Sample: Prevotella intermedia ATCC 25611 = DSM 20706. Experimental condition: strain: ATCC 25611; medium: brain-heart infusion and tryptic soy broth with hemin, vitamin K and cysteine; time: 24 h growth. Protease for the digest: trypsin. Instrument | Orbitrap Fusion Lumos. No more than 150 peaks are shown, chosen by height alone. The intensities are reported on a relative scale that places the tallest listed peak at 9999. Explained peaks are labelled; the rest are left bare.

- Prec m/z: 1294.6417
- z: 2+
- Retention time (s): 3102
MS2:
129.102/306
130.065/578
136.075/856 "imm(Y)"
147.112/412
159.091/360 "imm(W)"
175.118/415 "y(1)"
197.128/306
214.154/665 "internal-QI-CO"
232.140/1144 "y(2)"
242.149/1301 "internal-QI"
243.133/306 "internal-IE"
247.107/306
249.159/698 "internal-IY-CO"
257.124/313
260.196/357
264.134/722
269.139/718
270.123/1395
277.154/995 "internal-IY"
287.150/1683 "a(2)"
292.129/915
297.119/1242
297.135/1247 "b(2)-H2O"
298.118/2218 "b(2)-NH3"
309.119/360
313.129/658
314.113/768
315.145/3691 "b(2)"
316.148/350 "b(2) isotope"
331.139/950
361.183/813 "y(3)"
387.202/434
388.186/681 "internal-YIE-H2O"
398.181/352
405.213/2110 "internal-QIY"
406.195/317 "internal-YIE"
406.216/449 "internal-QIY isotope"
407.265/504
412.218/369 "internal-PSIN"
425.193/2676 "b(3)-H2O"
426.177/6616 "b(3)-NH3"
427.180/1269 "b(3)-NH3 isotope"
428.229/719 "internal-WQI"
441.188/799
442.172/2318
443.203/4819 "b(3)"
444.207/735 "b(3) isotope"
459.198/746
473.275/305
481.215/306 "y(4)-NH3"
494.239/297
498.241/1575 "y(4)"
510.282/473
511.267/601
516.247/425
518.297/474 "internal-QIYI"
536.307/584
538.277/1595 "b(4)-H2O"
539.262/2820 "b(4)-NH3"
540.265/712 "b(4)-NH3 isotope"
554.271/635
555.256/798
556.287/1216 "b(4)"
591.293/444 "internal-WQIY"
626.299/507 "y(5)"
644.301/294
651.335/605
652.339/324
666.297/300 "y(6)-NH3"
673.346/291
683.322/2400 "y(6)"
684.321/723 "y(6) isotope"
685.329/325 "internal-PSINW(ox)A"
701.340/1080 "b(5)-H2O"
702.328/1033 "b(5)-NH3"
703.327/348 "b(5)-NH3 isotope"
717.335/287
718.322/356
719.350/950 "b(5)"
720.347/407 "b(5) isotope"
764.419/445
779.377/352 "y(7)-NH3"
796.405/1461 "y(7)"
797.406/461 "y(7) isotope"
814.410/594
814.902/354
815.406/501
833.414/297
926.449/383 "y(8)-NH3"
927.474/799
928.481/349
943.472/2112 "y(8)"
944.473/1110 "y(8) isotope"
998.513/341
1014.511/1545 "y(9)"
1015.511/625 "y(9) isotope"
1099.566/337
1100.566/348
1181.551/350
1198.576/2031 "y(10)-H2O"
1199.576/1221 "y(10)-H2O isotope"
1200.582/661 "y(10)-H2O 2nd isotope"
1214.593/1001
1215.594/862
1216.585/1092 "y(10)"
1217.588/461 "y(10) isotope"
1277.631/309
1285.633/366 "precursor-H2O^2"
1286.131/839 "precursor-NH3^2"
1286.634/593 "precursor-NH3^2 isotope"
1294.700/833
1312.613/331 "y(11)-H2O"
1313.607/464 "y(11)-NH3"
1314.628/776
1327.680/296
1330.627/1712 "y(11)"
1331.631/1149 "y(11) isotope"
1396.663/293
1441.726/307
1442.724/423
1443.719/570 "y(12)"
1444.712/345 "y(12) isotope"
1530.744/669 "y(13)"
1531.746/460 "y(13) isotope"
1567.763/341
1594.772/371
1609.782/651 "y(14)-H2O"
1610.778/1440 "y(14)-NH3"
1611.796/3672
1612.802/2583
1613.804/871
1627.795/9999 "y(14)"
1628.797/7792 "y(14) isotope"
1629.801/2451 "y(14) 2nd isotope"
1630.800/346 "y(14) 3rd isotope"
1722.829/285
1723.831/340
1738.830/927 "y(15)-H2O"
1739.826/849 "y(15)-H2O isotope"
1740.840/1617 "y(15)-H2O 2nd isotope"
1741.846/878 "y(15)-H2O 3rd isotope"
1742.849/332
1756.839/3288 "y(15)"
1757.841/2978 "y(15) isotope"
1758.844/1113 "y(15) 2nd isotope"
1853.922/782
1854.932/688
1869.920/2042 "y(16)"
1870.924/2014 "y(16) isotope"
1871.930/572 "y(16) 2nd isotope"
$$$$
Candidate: QWQIYIEPSINW(ox)AFLGQHEGR, probability 0.90
Modifications: oxidation on W12
Elemental formula: C120H170N32O33
Theoretical neutral mass: 2587.2608 Da
Precursor error: +3.1 ppm
Matched intensity: 73%
Bond coverage: 19 of 20
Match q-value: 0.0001